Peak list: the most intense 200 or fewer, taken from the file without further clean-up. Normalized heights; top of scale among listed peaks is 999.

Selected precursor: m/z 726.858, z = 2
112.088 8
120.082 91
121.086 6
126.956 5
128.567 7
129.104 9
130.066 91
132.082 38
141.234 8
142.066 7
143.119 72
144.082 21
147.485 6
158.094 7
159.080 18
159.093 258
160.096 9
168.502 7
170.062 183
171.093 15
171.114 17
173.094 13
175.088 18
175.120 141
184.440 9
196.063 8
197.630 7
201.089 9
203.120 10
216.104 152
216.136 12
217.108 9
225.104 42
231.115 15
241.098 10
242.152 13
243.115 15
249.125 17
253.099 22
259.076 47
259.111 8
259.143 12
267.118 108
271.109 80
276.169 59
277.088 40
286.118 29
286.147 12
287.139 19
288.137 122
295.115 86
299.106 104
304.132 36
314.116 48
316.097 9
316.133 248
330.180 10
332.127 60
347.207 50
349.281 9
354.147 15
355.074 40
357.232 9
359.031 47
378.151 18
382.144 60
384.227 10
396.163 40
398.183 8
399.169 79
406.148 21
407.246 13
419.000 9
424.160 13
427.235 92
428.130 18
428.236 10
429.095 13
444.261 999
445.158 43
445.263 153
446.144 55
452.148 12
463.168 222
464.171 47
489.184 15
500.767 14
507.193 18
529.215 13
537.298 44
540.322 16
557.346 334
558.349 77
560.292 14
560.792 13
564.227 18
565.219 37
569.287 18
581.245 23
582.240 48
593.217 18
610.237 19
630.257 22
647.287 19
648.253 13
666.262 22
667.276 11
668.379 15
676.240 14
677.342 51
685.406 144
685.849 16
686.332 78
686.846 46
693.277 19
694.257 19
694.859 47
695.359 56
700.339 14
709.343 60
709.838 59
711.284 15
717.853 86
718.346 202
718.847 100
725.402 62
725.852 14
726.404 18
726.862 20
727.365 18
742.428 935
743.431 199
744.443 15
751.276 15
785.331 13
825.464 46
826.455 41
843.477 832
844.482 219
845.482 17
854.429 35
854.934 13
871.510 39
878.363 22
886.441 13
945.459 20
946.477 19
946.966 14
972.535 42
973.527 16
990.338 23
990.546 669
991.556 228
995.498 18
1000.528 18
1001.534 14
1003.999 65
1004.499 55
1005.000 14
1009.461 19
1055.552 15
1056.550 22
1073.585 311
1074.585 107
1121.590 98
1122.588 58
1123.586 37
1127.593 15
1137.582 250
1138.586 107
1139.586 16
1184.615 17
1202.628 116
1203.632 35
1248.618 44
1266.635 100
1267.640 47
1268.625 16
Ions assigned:
m/z 175.120: y1
m/z 276.169: y2
m/z 347.207: y3
m/z 444.261: y4
m/z 557.346: y5
m/z 685.406: y6
m/z 742.428: y7
m/z 843.477: y8
m/z 990.546: y9
m/z 1137.582: y10
m/z 1266.635: y11
m/z 316.133: b2
m/z 463.168: b3
m/z 610.237: b4
m/z 711.284: b5
m/z 1009.461: b8
m/z 158.094: y1-17
m/z 259.143: y2-17
m/z 330.180: y3-17
m/z 427.235: y4-17
m/z 540.322: y5-17
m/z 668.379: y6-17
m/z 825.464: y8-18
m/z 826.455: y8-17
m/z 972.535: y9-18
m/z 1073.585: y10-64
m/z 560.292: y10-18^2
m/z 1202.628: y11-64
m/z 1248.618: y11-18
m/z 399.169: b3-64
m/z 445.158: b3-18
m/z 647.287: b5-64
m/z 693.277: b5-18
m/z 878.363: b7-18
m/z 945.459: b8-64
m/z 288.137: a2
m/z 582.240: a4
m/z 694.859: precursor-64^2
m/z 717.853: precursor-18^2
m/z 718.346: precursor-17^2
m/z 726.862: precursor^2
m/z 173.094: int. AT
m/z 231.115: int. FT-18
m/z 242.152: int. QL
m/z 249.125: int. FT
m/z 259.076: int. EM[Oxidation]-18
m/z 267.118: int. M[Oxidation]F-28
m/z 277.088: int. EM[Oxidation]
m/z 287.139: int. TGQ
m/z 295.115: int. M[Oxidation]F
m/z 378.151: int. M[Oxidation]FT-18
m/z 396.163: int. M[Oxidation]FT
m/z 406.148: int. EM[Oxidation]F-18
m/z 424.160: int. EM[Oxidation]F
m/z 112.088: immonium R-17
m/z 120.082: immonium F
m/z 159.093: immonium W
m/z 121.086: immonium F iso1
m/z 160.096: immonium W iso1
m/z 428.236: y4-17 iso1
m/z 445.263: y4 iso1
m/z 464.171: b3 iso1
m/z 558.349: y5 iso1
m/z 560.792: y10-18^2 iso1
m/z 695.359: precursor-64^2 iso1
m/z 718.847: precursor-17^2 iso1
m/z 727.365: precursor^2 iso1
m/z 743.431: y7 iso1
m/z 844.482: y8 iso1
m/z 845.482: y8 iso2
m/z 991.556: y9 iso1
m/z 1074.585: y10-64 iso1
m/z 1138.586: y10 iso1
m/z 1139.586: y10 iso2
m/z 1203.632: y11-64 iso1
m/z 1267.640: y11 iso1
Putative peptide: WEM[Oxidation]FTGQLPATR (high)
Modified residues: oxidation on M3; Explained intensity: 75%; Protein match: Archaemetzincin-1 (AMZ1, Q400G9); Location: 440-451

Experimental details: The sample is from Homo sapiens. The peptides come from proteins digested with trypsin. MS2 fragmentation method: HCD.